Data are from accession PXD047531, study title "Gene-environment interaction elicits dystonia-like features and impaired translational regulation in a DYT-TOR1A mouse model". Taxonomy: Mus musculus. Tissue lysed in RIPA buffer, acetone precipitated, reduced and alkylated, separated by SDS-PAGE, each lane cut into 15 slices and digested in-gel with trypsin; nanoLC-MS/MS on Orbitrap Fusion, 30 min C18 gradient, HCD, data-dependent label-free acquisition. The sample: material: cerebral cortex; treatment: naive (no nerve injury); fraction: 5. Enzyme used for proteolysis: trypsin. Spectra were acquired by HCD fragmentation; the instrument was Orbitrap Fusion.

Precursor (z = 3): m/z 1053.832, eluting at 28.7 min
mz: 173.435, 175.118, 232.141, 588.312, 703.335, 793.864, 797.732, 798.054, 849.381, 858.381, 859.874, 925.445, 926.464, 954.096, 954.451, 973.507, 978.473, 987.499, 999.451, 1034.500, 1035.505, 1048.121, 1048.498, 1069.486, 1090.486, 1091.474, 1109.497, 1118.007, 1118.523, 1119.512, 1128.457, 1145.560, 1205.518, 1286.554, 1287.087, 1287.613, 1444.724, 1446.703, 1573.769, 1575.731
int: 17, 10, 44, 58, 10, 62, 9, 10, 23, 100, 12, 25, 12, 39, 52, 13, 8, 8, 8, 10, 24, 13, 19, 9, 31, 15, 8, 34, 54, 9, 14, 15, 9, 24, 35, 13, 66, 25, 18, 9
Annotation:
  175.118 y1
  232.141 y2
  588.312 y5
  703.335 y6
  1090.486 y10
  1205.518 y11
  793.864 y14++
  858.381 y15++
  1069.486 y19++
  1118.007 y20++
  925.445 b8
  1444.724 b13
  1573.769 b14
  1035.505 b18++
  849.381 y15-H2O++
  1109.497 y20-NH3++
Possible sequences:
1. GLEGPWERPPPLDEPQRDGNSEDQVEGR, 0.90
Modifications: none | Bonds covered: 10 of 27 | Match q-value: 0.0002 | Protein match: Protein phosphatase 1 regulatory subunit 1B (Ppp1r1b, Q60829) | Protein's organism: Mus musculus | Measured neutral mass: 3158.474 Da